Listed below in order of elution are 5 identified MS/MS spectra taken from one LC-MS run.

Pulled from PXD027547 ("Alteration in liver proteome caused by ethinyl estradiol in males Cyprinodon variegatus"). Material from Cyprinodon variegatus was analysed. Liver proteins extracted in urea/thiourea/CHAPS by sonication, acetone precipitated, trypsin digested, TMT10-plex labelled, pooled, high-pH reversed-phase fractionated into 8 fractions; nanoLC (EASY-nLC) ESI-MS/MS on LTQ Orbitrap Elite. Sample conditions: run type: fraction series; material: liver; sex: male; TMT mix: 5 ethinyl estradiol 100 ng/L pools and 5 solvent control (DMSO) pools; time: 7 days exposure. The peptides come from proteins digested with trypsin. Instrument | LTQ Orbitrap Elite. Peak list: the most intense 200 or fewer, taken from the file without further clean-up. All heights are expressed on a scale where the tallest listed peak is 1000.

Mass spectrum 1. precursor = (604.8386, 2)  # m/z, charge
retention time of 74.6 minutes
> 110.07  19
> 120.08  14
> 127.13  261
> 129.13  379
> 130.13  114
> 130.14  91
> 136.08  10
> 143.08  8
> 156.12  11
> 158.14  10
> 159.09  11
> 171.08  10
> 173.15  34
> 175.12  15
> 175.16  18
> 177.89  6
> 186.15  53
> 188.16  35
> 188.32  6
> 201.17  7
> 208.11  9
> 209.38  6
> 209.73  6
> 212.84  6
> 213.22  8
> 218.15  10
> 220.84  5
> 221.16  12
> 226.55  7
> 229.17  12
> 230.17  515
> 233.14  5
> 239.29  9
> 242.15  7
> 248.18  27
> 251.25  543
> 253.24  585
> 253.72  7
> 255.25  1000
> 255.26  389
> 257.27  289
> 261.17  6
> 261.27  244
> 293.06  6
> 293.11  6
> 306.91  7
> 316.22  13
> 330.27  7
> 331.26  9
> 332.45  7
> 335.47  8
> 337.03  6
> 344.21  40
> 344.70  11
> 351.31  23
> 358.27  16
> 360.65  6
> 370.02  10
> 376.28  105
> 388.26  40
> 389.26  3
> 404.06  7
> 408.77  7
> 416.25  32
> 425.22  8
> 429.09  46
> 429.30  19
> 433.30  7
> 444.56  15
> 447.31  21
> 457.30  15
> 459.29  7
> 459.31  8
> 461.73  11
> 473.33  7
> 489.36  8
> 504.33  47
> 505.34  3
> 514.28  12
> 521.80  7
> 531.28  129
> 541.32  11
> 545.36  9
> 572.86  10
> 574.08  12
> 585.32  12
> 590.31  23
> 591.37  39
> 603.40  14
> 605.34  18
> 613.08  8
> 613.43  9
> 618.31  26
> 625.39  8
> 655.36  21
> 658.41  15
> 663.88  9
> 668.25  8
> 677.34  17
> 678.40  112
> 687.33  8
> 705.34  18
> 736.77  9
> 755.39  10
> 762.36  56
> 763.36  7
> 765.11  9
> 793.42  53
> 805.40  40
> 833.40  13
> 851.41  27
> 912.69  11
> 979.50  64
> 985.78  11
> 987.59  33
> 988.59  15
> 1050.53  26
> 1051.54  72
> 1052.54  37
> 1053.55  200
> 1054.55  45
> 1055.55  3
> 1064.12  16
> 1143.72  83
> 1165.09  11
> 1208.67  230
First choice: (tmt)-WDSSGAK(tmt) (90%)
Identified fragments: reporter at 127.13; reporter at 129.13; reporter at 130.13; reporter at 130.14; imm. W at 159.09; whole tag at 230.17; y1-H2O at 358.27; y1 at 376.28; a1 at 388.26; a1 isotope at 389.26; b1 at 416.25; y2-H2O at 429.30; y2 at 447.31; y3 at 504.33; y3 isotope at 505.34; b2 at 531.28; a3 at 590.31; y4 at 591.37; b3 at 618.31; a4 at 677.34; y5 at 678.40; b4-H2O at 687.33; b4 at 705.34; b5 at 762.36; b5 isotope at 763.36; y6 at 793.42; a6 at 805.40; b6 at 833.40; prec at 1208.67

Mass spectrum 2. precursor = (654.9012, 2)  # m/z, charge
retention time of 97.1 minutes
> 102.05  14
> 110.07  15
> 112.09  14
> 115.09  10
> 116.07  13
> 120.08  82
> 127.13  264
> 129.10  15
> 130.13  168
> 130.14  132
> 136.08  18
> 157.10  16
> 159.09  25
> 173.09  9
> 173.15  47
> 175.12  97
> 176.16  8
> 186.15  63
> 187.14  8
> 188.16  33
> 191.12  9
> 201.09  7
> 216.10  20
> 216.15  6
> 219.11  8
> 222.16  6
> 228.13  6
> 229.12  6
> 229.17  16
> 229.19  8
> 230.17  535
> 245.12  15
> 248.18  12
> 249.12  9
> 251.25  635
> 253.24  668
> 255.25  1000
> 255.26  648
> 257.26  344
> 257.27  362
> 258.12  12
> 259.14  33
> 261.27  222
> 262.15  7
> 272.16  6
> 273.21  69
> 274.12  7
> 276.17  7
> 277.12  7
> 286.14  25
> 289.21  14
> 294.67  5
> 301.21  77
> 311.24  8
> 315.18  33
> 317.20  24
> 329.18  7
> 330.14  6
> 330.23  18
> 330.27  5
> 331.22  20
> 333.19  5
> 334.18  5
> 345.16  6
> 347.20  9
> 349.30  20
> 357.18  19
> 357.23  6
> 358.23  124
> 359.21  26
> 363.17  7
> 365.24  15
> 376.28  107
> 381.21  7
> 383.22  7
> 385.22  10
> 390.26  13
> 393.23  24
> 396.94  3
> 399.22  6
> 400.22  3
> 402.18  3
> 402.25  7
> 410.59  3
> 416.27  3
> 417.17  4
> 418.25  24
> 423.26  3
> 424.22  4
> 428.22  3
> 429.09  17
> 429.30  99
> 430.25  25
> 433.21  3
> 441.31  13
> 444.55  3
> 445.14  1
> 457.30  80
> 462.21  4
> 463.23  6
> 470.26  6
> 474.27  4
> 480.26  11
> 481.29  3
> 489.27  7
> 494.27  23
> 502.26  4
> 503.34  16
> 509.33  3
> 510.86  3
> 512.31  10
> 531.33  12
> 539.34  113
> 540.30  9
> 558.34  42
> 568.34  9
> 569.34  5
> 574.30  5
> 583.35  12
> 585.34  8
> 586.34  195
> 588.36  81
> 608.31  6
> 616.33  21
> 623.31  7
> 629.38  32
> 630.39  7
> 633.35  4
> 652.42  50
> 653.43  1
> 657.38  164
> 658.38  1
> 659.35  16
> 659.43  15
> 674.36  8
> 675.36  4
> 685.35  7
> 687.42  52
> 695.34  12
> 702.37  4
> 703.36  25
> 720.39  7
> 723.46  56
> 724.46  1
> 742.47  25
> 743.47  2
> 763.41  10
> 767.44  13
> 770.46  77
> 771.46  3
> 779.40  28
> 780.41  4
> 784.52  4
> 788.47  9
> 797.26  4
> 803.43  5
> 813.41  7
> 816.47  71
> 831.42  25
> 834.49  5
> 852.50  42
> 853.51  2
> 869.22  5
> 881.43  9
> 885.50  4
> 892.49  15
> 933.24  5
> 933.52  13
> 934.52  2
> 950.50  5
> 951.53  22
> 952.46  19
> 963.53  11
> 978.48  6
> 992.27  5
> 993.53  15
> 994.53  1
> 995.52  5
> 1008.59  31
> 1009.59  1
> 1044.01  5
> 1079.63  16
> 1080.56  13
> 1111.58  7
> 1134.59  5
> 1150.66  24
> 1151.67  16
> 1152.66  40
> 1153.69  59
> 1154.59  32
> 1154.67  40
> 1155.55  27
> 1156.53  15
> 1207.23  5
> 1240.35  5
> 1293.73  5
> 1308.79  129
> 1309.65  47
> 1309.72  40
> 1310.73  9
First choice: (tmt)-AGVEALYK(tmt) (99%)
Identified fragments: imm. E at 102.05; reporter at 127.13; reporter at 130.13; reporter at 130.14; imm. Y at 136.08; whole tag at 230.17; a1 at 273.21; b1 at 301.21; a2 at 330.23; b2 at 358.23; y1 at 376.28; a3 at 429.30; b3 at 457.30; y2 at 539.34; a4 at 558.34; b4 at 586.34; a5 at 629.38; a5 isotope at 630.39; y3 at 652.42; y3 isotope at 653.43; b5 at 657.38; b5 isotope at 658.38; y4 at 723.46; y4 isotope at 724.46; a6 at 742.47; a6 isotope at 743.47; b6 at 770.46; b6 isotope at 771.46; y5-H2O at 834.49; y5 at 852.50; y5 isotope at 853.51; b7 at 933.52; b7 isotope at 934.52; y7 at 1008.59; y7 isotope at 1009.59; prec at 1308.79

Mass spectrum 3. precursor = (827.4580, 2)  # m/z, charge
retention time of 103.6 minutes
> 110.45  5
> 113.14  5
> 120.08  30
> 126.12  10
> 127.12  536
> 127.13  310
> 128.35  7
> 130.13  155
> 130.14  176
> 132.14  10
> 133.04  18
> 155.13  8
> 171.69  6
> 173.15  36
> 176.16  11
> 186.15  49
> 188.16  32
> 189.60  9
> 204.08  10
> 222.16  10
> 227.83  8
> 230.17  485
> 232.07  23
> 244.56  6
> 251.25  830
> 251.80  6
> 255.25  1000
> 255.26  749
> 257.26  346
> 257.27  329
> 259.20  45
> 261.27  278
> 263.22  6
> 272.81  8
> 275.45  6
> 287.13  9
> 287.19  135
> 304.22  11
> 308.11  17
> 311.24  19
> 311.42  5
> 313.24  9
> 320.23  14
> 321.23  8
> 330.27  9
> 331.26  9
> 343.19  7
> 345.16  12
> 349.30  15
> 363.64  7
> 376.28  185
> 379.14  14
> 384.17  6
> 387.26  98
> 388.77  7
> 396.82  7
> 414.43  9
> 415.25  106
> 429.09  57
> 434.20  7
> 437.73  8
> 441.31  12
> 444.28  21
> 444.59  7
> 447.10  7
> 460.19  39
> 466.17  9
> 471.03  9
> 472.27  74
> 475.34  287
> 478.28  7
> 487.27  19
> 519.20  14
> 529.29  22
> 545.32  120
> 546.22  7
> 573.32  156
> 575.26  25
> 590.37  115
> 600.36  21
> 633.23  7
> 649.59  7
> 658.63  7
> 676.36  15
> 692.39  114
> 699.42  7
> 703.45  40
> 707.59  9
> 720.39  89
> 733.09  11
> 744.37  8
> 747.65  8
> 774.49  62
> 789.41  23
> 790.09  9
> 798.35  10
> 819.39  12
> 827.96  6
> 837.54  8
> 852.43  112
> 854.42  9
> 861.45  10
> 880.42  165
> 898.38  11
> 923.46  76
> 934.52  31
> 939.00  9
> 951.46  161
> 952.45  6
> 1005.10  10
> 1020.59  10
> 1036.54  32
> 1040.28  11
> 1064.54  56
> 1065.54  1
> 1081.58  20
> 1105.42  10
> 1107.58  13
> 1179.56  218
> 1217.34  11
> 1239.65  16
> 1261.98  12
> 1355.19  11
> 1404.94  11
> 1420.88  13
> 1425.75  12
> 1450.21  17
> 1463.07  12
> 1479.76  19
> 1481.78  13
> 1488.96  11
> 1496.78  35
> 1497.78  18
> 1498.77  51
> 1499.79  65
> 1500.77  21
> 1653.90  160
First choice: (tmt)-GQGTFC(cam)AIDVK(tmt) (99%)
Identified fragments: imm. F at 120.08; reporter at 126.12; reporter at 127.12; reporter at 127.13; reporter at 130.13; reporter at 130.14; imm. C(cam) at 133.04; whole tag at 230.17; a1 at 259.20; int. QGT at 287.13; b1 at 287.19; int. C(cam)AI at 345.16; y1 at 376.28; int. FC(cam)A at 379.14; a2 at 387.26; b2 at 415.25; int. QGTF at 434.20; a3 at 444.28; int. C(cam)AID at 460.19; int. GTFC(cam) at 466.17; b3 at 472.27; y2 at 475.34; a4 at 545.32; b4 at 573.32; y3 at 590.37; a5 at 692.39; y4 at 703.45; b5 at 720.39; y5 at 774.49; a6 at 852.43; b6 at 880.42; a7 at 923.46; y6 at 934.52; b7 at 951.46; b7 isotope at 952.45; a8 at 1036.54; b8 at 1064.54; b8 isotope at 1065.54; b9 at 1179.56; y9 at 1239.65; prec at 1653.90

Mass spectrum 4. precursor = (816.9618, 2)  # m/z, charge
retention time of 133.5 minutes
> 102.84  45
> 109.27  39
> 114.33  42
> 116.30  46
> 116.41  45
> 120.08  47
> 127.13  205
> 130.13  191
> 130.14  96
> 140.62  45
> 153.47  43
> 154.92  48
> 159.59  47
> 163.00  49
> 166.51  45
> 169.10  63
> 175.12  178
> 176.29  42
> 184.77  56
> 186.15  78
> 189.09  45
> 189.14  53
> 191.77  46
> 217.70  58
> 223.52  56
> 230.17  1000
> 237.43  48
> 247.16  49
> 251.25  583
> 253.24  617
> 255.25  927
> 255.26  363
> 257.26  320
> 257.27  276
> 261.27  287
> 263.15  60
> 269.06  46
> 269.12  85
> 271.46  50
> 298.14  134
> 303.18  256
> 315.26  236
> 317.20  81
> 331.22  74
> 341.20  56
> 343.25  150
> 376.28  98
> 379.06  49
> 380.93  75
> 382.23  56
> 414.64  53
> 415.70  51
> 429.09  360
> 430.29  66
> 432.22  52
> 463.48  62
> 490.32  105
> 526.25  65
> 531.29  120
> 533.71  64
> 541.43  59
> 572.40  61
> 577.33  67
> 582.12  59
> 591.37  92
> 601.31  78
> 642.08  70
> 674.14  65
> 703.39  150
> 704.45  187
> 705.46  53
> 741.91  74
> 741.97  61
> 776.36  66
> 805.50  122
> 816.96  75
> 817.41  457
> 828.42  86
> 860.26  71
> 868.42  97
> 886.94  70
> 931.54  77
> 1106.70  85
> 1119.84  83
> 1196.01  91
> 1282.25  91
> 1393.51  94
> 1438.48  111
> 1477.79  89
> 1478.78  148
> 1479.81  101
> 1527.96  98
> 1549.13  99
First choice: (tmt)-IFTLTPAEVEQR (90%)
Identified fragments: imm. F at 120.08; reporter at 127.13; reporter at 130.13; reporter at 130.14; y1 at 175.12; whole tag at 230.17; y2 at 303.18; a1 at 315.26; b1 at 343.25; y3 at 432.22; b2 at 490.32; y4 at 531.29; b3 at 591.37; b4 at 704.45; b4 isotope at 705.46; b5 at 805.50; prec^2 at 816.96; y7 at 828.42

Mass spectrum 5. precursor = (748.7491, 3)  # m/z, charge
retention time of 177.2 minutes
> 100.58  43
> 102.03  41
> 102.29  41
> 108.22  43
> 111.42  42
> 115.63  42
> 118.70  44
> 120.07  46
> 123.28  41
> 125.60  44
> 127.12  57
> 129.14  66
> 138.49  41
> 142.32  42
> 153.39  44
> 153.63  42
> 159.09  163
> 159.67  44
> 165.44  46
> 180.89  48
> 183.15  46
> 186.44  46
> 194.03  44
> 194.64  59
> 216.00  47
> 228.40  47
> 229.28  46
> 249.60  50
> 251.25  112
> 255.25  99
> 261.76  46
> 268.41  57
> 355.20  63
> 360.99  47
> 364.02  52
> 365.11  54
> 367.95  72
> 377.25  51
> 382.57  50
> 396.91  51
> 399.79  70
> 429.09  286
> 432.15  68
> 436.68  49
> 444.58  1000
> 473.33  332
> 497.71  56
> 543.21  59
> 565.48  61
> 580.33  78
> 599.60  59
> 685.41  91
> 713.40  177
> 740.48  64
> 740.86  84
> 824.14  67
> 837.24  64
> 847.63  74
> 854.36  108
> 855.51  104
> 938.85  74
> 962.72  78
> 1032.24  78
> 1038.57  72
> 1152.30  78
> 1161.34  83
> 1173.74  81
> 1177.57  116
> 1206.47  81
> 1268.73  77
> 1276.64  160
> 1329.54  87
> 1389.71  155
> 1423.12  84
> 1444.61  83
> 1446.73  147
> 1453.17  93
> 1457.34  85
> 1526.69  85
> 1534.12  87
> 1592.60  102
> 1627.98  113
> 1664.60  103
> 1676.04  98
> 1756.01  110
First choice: (tmt)-EGSPIWYDVIGPLDPK(tmt) (90%)
Identified fragments: reporter at 127.12; reporter at 129.14; imm. W at 159.09; y2 at 473.33; a5 at 685.41; b5 at 713.40; y6 at 855.51; b8 at 1177.57; b9 at 1276.64; b10 at 1389.71; b11 at 1446.73